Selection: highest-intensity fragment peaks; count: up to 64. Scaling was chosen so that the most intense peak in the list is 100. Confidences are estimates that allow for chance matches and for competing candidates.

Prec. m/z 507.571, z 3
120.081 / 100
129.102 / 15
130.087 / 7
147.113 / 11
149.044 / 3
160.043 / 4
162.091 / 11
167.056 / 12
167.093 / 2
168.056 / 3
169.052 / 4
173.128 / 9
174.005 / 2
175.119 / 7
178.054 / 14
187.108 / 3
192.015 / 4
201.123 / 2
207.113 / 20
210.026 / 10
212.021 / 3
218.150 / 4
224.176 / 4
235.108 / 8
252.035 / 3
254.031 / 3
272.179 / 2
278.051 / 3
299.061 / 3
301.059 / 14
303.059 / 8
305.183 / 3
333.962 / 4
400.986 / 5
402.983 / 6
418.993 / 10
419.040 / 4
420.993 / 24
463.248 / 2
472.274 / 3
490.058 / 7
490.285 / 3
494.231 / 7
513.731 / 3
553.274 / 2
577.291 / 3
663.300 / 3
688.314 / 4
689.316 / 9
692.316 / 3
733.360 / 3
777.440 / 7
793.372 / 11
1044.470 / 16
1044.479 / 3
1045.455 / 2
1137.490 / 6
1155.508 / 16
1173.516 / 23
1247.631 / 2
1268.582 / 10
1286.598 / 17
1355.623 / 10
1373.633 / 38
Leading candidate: FSIEGH[+57.0215]TDNTGSAK
Conf.: 80%
Alternatives: FSIE[+57.0215]GHTDNTGSAK (prob. 10%)
These differ only in where the modification sits.
Protein match: Thrombospondin type 3 repeat-containing protein (SAMN05444388_109118, A0A1M5S404)
Location: 408-421
Species: Flavobacterium johnsoniae
Measured neutral mass: 1519.691 Da
Explained peaks for the leading candidate:
120.081  imm. F
129.102  y1-18
130.087  y1-17
147.113  y1
201.123  y2-17
207.113  a2
218.150  y2
235.108  b2
305.183  y3
463.248  y5
494.231  y9^2
513.731  y10-18^2
577.291  y6
692.316  y7
793.372  y8
1044.470  y10
1155.508  y11-18
1173.516  y11
1268.582  y12-18
1286.598  y12
1355.623  y13-18
1373.633  y13

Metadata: The sample analysed here came from Flavobacterium johnsoniae. The sample: strain: CJ1827 (streptomycin-resistant derivative of ATCC 17061); material: cell lysate; medium: Casitone Yeast Extract (CYE); extract: anti-GFP co-immunoprecipitation after DSSO cross-linking. Digestion was done with trypsin. The mass spectrometer used for acquisition was Q Exactive Plus. Peaks come from MaxQuant's processed lists, in which most multiply charged fragments are given as 1+.